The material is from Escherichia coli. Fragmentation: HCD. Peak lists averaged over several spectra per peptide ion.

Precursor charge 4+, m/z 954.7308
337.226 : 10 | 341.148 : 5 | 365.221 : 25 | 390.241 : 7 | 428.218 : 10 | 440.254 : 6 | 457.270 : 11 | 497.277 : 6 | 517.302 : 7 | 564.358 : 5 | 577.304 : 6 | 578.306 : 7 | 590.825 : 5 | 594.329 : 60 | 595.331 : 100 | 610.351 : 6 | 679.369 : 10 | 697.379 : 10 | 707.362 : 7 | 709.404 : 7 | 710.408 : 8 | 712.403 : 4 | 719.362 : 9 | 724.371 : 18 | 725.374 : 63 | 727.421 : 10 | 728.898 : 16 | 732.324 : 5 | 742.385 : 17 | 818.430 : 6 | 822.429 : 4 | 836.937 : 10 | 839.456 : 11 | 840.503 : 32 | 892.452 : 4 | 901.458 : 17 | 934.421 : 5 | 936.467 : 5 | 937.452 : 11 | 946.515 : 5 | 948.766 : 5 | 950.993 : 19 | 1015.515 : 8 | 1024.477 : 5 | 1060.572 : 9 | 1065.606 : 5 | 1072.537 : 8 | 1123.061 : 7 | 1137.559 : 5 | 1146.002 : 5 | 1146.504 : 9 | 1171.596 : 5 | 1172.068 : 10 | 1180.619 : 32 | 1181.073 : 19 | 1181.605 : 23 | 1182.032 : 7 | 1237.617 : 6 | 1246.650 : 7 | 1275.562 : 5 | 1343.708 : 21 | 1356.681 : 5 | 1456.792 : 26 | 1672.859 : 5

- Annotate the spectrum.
  517.30 → y4
719.36 → y6
818.43 → y7
1060.57 → y9
1246.65 → y10
901.46 → y15++
950.99 → y16++
1015.52 → y17++
1123.06 → y19++
390.24 → b3
727.42 → b6
840.50 → b7
1065.61 → b10
590.83 → b11++
1343.71 → b12
1456.79 → b13
728.90 → b13++
1672.86 → b15
836.94 → b15++
1072.54 → b19++
892.45 → y15-H2O++
709.40 → b6-H2O
1172.07 → b21-NH3++
341.15 → int PGAD

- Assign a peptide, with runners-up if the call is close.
  1. LYLISHIPGADYIDTNEVESEPLWNKVSDEQLK, very strong